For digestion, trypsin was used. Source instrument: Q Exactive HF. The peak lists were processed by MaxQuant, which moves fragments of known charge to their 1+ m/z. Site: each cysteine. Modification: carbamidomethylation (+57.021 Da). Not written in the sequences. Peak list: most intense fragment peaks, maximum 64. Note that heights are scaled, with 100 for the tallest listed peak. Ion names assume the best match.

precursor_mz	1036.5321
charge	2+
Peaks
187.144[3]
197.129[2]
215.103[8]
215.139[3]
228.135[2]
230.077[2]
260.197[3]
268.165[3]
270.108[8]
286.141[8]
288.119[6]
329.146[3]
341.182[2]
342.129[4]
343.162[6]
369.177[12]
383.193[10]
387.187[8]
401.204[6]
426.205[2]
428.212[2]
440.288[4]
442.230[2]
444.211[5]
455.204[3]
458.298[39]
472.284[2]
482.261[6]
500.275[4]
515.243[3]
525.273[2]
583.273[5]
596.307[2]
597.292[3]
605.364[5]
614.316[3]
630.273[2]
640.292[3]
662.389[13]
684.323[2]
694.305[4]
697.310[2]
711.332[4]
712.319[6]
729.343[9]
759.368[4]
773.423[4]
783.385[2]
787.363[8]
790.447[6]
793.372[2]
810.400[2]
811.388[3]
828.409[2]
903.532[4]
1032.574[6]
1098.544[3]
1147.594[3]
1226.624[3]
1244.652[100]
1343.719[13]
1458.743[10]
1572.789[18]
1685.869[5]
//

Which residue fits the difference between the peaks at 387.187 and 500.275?
The gap comes to 113.088. The residue that fits is leucine or isoleucine (L/I), residue mass 113.084.

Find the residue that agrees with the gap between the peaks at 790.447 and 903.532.
Here the gap is 113.085, a match for leucine or isoleucine (L/I) with its residue mass of 113.084.

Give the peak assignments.
260.197 is y2, 458.298 is y4, 605.364 is y5, 662.389 is y6, 790.447 is y7, 903.532 is y8, 1032.574 is y9, 1147.594 is y10, 1244.652 is y11, 1343.719 is y12, 1458.743 is y13, 1572.789 is y14, 1685.869 is y15, 215.103 is b2, 286.141 is b3, 387.187 is b4, 500.275 is b5, 614.316 is b6, 729.343 is b7, 828.409 is b8, 440.288 is y4-18, 773.423 is y7-17, 369.177 is b4-18, 482.261 is b5-18, 596.307 is b6-18, 597.292 is b6-17, 711.332 is b7-18, 712.319 is b7-17, 810.400 is b8-18, 811.388 is b8-17, 187.144 is int. TL-28, 197.129 is int. VP, 215.139 is int. TL, 228.135 is int. LN, 230.077 is int. ND, 270.108 is int. DAT-18, 288.119 is int. DAT, 329.146 is int. NDV, 342.129 is int. PDE, 343.162 is int. LND, 401.204 is int. DATL, 428.212 is int. EIQG, 442.230 is int. LNDV, 444.211 is int. TLND, 583.273 is int. PDEIQ, 640.292 is int. PDEIQG

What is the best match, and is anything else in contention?
VDATLNDVPDEIQGFPTIK, probability 99%

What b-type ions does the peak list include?
b2, b3, b4, b5, b6, b7 and b8.

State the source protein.
Protein disulfide-isomerase (VDGE_03047, A0A444RQ49), residues 476 to 494 (shared; other genes: 1).

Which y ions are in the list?
y2, y4, y5, y6, y7, y8, y9, y10, y11, y12, y13, y14 and y15.